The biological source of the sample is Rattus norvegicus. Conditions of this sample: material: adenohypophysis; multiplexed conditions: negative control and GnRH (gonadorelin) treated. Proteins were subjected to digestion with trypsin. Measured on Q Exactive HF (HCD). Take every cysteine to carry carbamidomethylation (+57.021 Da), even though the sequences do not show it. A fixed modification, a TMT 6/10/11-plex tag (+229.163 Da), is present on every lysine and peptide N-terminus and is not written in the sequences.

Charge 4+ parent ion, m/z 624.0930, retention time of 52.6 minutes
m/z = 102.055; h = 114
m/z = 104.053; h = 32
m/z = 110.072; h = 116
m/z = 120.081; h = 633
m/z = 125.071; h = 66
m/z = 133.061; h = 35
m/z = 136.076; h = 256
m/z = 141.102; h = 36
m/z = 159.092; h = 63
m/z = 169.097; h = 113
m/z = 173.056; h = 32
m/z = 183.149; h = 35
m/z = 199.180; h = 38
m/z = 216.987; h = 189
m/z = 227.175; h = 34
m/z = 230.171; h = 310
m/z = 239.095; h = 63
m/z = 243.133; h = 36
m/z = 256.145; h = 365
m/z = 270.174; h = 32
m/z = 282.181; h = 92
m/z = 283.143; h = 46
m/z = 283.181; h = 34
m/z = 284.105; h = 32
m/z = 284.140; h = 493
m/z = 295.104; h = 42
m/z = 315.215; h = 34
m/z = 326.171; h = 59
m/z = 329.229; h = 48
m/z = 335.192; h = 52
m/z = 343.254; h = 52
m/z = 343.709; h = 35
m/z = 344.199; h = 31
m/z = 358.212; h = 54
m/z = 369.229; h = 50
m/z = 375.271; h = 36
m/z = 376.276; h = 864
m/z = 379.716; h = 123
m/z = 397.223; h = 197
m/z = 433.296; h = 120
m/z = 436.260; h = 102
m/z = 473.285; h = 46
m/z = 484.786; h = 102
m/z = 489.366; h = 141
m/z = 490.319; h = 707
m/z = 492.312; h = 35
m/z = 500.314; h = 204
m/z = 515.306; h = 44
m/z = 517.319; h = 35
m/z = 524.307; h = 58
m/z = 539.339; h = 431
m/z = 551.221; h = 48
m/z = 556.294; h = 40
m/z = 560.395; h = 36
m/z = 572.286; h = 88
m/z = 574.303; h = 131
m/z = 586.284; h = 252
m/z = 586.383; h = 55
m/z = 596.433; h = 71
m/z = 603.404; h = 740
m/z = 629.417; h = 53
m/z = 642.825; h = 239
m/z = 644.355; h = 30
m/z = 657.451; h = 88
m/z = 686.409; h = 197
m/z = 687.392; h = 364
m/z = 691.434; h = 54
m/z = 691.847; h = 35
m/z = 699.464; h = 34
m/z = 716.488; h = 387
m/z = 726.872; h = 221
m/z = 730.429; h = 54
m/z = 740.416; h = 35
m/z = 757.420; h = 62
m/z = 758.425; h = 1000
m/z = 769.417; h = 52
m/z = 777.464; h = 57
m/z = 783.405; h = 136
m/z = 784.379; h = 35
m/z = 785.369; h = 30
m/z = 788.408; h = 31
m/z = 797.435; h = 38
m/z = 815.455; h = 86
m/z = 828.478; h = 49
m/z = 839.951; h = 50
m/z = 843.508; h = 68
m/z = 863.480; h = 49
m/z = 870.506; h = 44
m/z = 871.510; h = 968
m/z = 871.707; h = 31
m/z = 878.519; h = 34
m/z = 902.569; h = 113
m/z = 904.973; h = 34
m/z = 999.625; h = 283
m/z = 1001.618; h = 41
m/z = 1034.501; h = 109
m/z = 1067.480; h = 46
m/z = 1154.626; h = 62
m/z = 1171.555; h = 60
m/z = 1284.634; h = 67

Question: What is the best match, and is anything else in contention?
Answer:
1) IGDQEFDHLPALLEFYK - 0.99

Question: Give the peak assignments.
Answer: immonium E = 102.055, immonium H = 110.072, immonium F = 120.081, immonium Y = 136.076, whole tag = 230.171, y(2) 2+ = 270.174, internal LPA = 282.181, y(3)-NH3 2+ = 335.192, b(1) = 343.254, y(3) 2+ = 343.709, y(1) = 376.276, b(3) = 515.306, internal PALLE = 524.307, y(2) = 539.339, b(8) 2+ = 586.284, b(9) 2+ = 642.825, y(3) = 686.409, b(11) 2+ = 726.872, y(10) 2+ = 730.429, b(12) 2+ = 783.405, y(4)-H2O = 797.435, y(4) = 815.455, b(13) 2+ = 839.951, b(7) = 1034.501, b(8) = 1171.555, b(9) = 1284.634

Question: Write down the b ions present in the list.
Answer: b1, b3, b7, b8, b9, b11, b12 and b13.

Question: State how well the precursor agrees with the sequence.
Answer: The calculated m/z equals 624.0912; accordingly, the error equals +2.9 ppm.

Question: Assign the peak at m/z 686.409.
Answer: The peak at m/z 686.409 belongs to y(3), i.e. the last 3 residues (FYK), charge 1+.